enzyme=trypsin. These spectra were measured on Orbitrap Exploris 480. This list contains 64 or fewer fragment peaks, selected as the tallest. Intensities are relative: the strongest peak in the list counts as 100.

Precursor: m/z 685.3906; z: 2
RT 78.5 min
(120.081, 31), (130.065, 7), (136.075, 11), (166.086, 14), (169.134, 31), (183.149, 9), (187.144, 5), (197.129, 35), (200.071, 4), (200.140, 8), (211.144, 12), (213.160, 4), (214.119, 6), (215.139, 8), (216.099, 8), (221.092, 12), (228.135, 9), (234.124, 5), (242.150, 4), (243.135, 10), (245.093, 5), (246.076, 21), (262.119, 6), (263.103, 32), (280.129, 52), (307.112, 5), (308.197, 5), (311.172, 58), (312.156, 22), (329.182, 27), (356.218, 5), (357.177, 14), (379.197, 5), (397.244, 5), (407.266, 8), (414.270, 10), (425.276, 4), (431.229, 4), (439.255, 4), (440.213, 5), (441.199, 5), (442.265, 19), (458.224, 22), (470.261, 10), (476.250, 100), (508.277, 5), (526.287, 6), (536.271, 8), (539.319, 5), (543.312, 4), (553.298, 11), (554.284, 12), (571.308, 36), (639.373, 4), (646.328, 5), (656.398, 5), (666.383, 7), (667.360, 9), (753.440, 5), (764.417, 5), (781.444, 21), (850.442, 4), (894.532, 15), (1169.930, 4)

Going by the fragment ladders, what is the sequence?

The neutral mass calculated from the precursor m/z 685.3906 and charge 2+ is 1368.767 Da.

In the y series, reading runs from the C-terminus and begins at water plus a proton (19.018):
y1 166.086: +147.068 = F
y2 280.129: +114.043 = N
y3 379.197: +99.068 = V
y4 476.250: +97.053 = P
Last y ion to whole peptide (MH+): 893.52 = a gap (residues unknown)

b ladder as read from the N-terminus, with a proton (1.007) as the base:
b2 215.139: +214.132 = a gap that fits L/I + T (order open)
b3 329.182: +114.043 = N
b4 442.265: +113.083 = L/I
b5 571.308: +129.043 = E
b7 781.444: +210.136 = a gap that fits L/I + P (order open)
b8 894.532: +113.088 = L/I

So far the sequence reads <gap 214.132>NLE<gap 210.136>LPVNF, with masses in place of the unread parts. Any L could be I.

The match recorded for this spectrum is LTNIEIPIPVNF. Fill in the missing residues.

214.132 Da is LT, whose residues add up to 214.132.
210.136 Da is IP, whose residues add up to 210.137.
Total: 1368.765 Da calculated, 1368.767 Da from the precursor.

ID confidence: 0.99
What each peak is: 120.08 [immonium F] | 166.09 [y1+] | 183.15 [internal IP-CO] | 187.14 [a2+] | 197.13 [b2-H2O+] | 200.14 [internal NI-CO] | 211.14 [internal IP] | 214.12 [internal VN] | 215.14 [b2+] | 216.10 [internal TN] | 228.14 [internal NI] | 243.14 [internal IE] | 262.12 [y2-H2O+] | 263.10 [y2-NH3+] | 280.13 [y2+] | 308.20 [internal PIP] | 311.17 [b3-H2O+] | 312.16 [b3-NH3+] | 329.18 [b3+] | 356.22 [internal IEI] | 357.18 [internal NIE] | 379.20 [y3+] | 407.27 [internal PIPV] | 414.27 [a4+] | 442.27 [b4+] | 458.22 [internal TNIE] | 470.26 [internal NIEI] | 476.25 [y4+] | 543.31 [a5+] | 553.30 [b5-H2O+] | 554.28 [b5-NH3+] | 571.31 [b5+] | 666.38 [b6-H2O+] | 667.36 [b6-NH3+] | 764.42 [b7-NH3+] | 781.44 [b7+] | 894.53 [b8+]